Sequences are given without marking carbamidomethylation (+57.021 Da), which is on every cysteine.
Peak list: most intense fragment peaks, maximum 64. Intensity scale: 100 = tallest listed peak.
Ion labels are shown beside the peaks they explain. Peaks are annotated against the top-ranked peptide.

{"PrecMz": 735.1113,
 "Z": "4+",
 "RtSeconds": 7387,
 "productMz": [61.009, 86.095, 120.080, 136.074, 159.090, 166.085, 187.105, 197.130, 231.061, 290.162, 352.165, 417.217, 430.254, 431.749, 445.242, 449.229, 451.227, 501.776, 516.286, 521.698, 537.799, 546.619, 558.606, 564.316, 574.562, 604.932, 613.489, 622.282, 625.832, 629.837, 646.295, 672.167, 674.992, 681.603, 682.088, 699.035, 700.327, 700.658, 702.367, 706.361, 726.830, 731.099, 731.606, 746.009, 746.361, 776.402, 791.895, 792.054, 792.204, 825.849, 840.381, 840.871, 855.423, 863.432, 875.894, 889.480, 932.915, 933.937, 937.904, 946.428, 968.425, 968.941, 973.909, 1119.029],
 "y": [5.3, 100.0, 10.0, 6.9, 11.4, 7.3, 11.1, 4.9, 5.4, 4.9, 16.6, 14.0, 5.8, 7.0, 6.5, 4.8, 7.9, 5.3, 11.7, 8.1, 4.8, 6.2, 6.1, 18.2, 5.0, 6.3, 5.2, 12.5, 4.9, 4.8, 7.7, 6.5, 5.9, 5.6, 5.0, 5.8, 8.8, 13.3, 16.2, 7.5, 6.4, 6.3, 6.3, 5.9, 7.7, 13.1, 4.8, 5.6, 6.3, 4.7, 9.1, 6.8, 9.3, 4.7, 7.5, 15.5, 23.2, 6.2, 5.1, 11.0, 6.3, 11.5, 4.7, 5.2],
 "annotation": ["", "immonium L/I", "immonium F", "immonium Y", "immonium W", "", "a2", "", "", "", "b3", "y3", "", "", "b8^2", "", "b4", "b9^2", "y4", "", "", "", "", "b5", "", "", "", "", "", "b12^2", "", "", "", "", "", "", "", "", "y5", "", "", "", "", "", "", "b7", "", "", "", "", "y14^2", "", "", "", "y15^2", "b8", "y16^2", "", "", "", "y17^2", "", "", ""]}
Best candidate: DVHVLPDILANAGGVTVSYFEWVQNR plus a calcium ion in place of two protons (+37.947 Da), site not determined, 40%

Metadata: This sample is of Haloferax mediterranei ATCC 33500 origin. Recorded for this sample: strain: R-4 (ATCC 33500); material: membrane fraction (detergent micelles); genotype: wild type; treatment: anaerobic with 50 mM nitrate (denitrifying); time: 6 days anaerobic incubation; medium: 20% salt water with 0.5% yeast extract; extract: Triton X-100 solubilised membrane proteins; method: reversed-phase peptide LC, positive ESI QTOF, Auto MS/MS. The enzyme used for digestion was trypsin. Fragment ions were generated by CID.